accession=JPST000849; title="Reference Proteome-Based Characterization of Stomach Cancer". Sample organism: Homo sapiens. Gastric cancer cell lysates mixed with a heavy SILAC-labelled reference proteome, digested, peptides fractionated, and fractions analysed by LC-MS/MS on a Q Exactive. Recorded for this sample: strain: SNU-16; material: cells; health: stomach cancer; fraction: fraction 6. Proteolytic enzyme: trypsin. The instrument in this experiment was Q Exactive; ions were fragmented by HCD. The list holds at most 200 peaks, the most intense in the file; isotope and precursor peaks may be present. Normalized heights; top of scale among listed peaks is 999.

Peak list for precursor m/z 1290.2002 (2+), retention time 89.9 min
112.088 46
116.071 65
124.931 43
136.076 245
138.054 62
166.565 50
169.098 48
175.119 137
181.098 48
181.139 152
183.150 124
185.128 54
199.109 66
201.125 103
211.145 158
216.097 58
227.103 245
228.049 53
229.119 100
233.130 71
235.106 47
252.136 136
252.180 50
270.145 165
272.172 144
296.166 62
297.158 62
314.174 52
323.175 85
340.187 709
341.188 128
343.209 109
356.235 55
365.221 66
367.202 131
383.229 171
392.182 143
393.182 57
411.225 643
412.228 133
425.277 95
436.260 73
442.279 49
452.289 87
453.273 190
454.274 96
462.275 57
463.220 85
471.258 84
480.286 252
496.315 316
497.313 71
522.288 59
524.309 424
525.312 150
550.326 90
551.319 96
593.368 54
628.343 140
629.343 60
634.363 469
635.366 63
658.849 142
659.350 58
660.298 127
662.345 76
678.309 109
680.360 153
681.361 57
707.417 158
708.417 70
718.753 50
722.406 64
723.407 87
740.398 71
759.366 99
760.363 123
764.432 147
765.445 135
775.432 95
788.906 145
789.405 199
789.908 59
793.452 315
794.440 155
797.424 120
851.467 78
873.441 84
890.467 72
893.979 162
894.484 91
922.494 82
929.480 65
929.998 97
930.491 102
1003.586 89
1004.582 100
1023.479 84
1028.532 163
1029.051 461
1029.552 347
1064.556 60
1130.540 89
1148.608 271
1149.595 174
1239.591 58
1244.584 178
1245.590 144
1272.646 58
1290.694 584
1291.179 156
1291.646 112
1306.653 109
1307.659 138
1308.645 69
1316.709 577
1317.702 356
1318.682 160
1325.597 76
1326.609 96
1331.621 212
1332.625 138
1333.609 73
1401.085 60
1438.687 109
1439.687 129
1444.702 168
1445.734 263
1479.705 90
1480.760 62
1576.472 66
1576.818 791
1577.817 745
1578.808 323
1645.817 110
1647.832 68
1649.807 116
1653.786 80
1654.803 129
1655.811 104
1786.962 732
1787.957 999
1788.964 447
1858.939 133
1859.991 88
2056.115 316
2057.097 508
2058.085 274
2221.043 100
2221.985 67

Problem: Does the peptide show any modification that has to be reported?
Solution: Nope.

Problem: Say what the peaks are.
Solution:
175.12: y1
272.17: y2
343.21: y3
442.28: y4
707.42: y7
764.43: y8
851.47: y9
922.49: y10
1148.61: y12
1316.71: y14
658.85: y14(2+)
740.40: y15(2+)
1576.82: y16
788.91: y16(2+)
1786.96: y18
893.98: y18(2+)
929.48: y19(2+)
2056.12: y21
1028.53: y21(2+)
211.15: b2
340.19: b3
453.27: b4
524.31: b5
722.41: b7
793.45: b8
1003.59: b10
775.43: b8-18
183.15: a2
425.28: a4
496.32: a5
216.10: int ASG
252.14: int GPP
270.15: int APT
314.17: int ELA
365.22: int PPAV
383.23: int LAPT
411.23: int PELA
436.26: int PPAVA
471.26: int PLPY
112.09: immonium R-17
136.08: immonium Y
341.19: b3+i
412.23: int PELA+i
454.27: b4+i
525.31: b5+i
659.35: y14(2+)+i
708.42: y7+i
789.41: y16(2+)+i
789.91: y16(2+)+2i
894.48: y18(2+)+i
1004.58: b10+i
1317.70: y14+i
1577.82: y16+i
1578.81: y16+2i
1787.96: y18+i
1788.96: y18+2i

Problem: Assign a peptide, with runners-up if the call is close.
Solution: LPELAPTAPLPYPAPEASGPPAVAPR
ID confidence: 0.99